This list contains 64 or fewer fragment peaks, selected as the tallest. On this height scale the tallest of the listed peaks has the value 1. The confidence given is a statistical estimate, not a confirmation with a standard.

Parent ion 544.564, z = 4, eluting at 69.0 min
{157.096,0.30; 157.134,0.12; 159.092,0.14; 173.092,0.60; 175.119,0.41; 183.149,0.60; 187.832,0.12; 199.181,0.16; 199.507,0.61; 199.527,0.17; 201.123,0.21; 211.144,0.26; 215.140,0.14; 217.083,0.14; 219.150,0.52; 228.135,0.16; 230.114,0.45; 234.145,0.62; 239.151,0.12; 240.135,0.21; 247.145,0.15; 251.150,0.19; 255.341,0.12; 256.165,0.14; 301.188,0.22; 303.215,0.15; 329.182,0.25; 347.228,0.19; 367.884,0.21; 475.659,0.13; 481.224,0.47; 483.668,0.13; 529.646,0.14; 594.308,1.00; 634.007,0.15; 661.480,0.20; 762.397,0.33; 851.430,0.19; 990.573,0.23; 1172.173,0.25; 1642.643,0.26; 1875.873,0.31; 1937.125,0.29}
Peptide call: TAGVVFGSPIQKHIVFFLSK
Match confidence: probable
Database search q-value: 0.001; Order taken from the database: T1-A2, V5-K12, H13-F17, S19-K20
Assignments: 234.145: y2; 347.228: y3; 990.573: y8; 173.092: b2; 230.114: b3; 329.182: b4; 301.188: a4

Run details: The sample originates from Schistosoma mansoni. Recorded for this sample: material: esophageal fragment; time: adult, 45 days after mouse infection. Digestion was done with trypsin.